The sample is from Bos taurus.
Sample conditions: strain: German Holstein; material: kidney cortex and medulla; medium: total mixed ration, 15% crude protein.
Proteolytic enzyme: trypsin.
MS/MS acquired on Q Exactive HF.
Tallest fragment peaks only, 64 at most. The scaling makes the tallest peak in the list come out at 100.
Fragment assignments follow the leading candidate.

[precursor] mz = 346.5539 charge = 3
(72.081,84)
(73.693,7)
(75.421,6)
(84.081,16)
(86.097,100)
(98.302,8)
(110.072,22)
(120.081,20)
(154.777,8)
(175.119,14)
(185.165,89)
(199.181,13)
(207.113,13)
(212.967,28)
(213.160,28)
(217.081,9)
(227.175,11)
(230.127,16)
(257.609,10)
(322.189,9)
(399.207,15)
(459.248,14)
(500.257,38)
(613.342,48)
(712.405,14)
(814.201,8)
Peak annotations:
m/z 72.081: imm(V)
m/z 86.097: imm(L/I)
m/z 110.072: imm(H)
m/z 175.119: y1
m/z 185.165: a2
m/z 199.181: internal-LL-CO
m/z 213.160: b2
m/z 227.175: internal-LL
m/z 399.207: y3
m/z 500.257: y4
m/z 613.342: y5
m/z 712.405: y6
Candidate: VLLVLTSHR
Match confidence: very high, 99%
Competing matches: none close
Mods: none
Formula: C47H84N14O12
Mass error: +0.5 ppm
Protein match: WD repeat domain 54 (WDR54, A0AAF6DMI3)
Residues: 121-129
Species: Bos taurus